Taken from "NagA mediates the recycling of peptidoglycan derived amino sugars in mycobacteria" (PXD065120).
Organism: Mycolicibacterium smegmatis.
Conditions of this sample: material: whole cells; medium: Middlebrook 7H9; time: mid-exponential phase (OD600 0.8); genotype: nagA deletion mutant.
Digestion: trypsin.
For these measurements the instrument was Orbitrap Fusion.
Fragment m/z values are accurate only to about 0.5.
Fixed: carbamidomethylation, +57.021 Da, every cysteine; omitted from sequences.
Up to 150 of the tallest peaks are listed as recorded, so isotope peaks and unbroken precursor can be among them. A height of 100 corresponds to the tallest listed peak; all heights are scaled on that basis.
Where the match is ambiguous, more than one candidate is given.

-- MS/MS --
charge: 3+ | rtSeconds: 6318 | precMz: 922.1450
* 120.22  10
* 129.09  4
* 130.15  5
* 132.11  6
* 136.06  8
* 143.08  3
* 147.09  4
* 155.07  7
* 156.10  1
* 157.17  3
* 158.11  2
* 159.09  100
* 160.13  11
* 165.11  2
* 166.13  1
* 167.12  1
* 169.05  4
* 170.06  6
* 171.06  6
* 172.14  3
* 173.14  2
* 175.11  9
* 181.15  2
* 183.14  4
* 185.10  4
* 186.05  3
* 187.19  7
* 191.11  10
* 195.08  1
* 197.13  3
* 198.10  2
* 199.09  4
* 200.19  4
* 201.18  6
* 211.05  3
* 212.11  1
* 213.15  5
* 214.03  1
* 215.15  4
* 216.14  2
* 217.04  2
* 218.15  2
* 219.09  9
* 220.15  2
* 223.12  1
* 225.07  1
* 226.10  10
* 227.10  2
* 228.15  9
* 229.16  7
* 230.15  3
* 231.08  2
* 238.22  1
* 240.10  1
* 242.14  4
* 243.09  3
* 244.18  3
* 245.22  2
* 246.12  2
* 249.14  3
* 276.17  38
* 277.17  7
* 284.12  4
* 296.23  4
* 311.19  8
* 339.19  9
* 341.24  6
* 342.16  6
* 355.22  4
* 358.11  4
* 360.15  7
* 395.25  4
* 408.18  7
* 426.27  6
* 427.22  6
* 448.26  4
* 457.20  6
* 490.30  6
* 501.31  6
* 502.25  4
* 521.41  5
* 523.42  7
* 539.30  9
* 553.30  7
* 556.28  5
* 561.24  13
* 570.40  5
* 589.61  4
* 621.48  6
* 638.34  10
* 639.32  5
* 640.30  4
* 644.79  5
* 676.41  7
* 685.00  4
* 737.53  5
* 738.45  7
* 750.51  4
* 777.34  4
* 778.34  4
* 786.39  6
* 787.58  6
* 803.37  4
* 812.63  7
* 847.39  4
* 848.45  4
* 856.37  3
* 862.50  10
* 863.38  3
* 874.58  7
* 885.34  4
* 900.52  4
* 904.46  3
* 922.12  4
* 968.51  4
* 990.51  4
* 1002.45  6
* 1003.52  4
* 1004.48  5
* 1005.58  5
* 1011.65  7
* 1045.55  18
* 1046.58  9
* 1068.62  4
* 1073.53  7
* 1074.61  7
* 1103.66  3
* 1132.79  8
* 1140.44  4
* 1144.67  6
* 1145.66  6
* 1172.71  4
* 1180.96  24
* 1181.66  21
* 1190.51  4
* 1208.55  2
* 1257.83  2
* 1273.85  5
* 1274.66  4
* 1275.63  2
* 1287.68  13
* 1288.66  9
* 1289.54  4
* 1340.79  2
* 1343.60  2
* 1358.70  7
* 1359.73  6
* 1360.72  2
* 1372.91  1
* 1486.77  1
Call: AFWPGALSLVVHQAPSLQWDLGDTR - confident
Modified residues: none; Elemental formula: C128H190N34O35; Precursor mass error: -0.0 ppm; Matched intensity: 32%; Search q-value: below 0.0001; Species: Mycolicibacterium smegmatis; Precursor neutral mass: 2763.413 Da; Stretches of unproven order: A1-F2, P4-H12, S16-L17, Q18-W19, G22-D23
Peak annotations: 120.22: Imm-F, 159.09: Imm-W, 175.11: y1, 191.11: a2, 219.09: b2, 276.17: y2, 448.26: y4, 561.24: y5, 676.41: y6, 990.51: y8, 1045.55: b19^2, 1180.96: y22^2, 1190.51: y10, 1287.68: y11, 1288.66: y11 M+1, 1358.70: y12, 1359.73: y12 M+1, 1486.77: y13